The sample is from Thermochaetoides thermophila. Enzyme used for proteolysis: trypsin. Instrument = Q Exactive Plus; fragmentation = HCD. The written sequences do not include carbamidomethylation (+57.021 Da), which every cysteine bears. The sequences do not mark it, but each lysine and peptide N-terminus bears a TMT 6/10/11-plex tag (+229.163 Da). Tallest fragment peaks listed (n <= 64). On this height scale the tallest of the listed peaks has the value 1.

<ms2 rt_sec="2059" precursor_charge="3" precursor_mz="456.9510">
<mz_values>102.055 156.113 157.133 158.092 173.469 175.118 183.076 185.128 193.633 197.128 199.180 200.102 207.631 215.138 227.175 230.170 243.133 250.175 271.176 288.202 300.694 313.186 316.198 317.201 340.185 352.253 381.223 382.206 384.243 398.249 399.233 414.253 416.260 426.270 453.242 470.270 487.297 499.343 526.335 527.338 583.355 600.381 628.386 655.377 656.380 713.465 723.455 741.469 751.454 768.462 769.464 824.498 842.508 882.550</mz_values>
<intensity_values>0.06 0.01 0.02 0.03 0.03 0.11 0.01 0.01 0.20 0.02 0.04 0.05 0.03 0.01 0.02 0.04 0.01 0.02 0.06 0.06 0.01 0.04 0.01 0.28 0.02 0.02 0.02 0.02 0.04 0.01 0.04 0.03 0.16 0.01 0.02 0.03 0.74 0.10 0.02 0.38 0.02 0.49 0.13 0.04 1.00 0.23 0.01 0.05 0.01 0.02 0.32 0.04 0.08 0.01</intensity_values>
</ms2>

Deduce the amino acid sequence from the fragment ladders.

The neutral mass is 1367.831 Da for the 3+ precursor at m/z 456.9510.

The y-ion series, read from the C-terminus, with a start of 19.018 (water plus a proton):
y1 175.118: +156.100 = R
y2 288.202: +113.084 = L/I
y3 416.260: +128.058 = Q
y4 487.297: +71.037 = A
y5 600.381: +113.084 = L/I
y6 713.465: +113.084 = L/I
y7 842.508: +129.043 = E
Gap from the last y ion to MH+: 526.33 = residues not identified by this step

b series from the N-terminal end, starting value H+ (1.007):
b1 317.201: +316.194 = S with the terminal +229.16
b2 414.253: +97.052 = P
b3 527.338: +113.085 = L/I
b4 656.380: +129.042 = E
b5 769.464: +113.084 = L/I
b6 882.550: +113.086 = L/I

Matched to SPLELLAQLR, 1367.834 Da calc. The masses do not tell L from I, so that choice is not read from the ladders.

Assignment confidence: 99%
Labelled peaks:
  102.06 imm E
  157.13 internal LA-CO
  158.09 y1-NH3
  175.12 y1
  185.13 internal LA
  199.18 internal LL-CO
  200.10 internal AQ
  215.14 internal LE-CO
  227.18 internal LL
  230.17 intact tag
  243.13 internal LE
  271.18 y2-NH3
  288.20 y2
  300.69 y5^2
  313.19 internal LAQ
  317.20 b1
  340.19 internal PLE
  398.25 y3-H2O
  399.23 y3-NH3
  414.25 b2
  416.26 y3
  426.27 internal LLAQ
  470.27 y4-NH3
  487.30 y4
  499.34 a3
  527.34 b3
  583.36 y5-NH3
  600.38 y5
  628.39 a4
  656.38 b4
  713.47 y6
  741.47 a5
  751.45 b5-H2O
  769.46 b5
  824.50 y7-H2O
  842.51 y7
  882.55 b6